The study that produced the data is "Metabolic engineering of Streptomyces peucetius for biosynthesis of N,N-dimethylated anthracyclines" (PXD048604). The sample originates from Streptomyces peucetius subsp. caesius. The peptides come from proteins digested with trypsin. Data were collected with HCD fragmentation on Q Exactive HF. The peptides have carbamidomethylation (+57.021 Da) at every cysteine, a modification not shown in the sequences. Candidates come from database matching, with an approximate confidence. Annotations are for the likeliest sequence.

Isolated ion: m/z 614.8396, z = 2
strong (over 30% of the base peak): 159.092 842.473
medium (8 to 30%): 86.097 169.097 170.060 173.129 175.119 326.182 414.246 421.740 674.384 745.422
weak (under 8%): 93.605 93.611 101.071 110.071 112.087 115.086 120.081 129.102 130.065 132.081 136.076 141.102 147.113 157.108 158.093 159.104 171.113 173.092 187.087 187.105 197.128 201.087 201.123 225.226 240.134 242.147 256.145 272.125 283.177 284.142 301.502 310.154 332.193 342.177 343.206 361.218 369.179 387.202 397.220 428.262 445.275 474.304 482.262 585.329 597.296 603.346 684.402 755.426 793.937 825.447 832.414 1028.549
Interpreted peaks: 86.097 immonium L/I; 112.087 immonium R-NH3; 141.102 int PA-CO; 157.108 y_1-H2O; 158.093 y_1-NH3; 159.092 immonium W; 169.097 int PA; 173.092 int AE-CO; 173.129 a_2; 175.119 y_1; 201.087 int AE; 201.123 b_2; 240.134 int PAA; 256.145 int WP-CO; 272.125 int AAE; 284.142 int WP; 343.206 y_3-H2O; 361.218 y_3; 369.179 int PAAE; 387.202 b_3; 421.740 y_8(2+); 474.304 y_4; 482.262 int PAAEL; 603.346 y_5; 674.384 y_6; 745.422 y_7; 825.447 y_8-NH3; 842.473 y_8; 1028.549 y_9
Possible sequences: {"SLWPAAELSVR": "confident, 99%"}
Theoretical neutral mass: 1227.6612 Da
Cleavages seen: 8 of 10
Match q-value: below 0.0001
Protein: MBL fold metallo-hydrolase (OGH68_20045, A0ABY6I936)
Precursor neutral mass: 1227.665 Da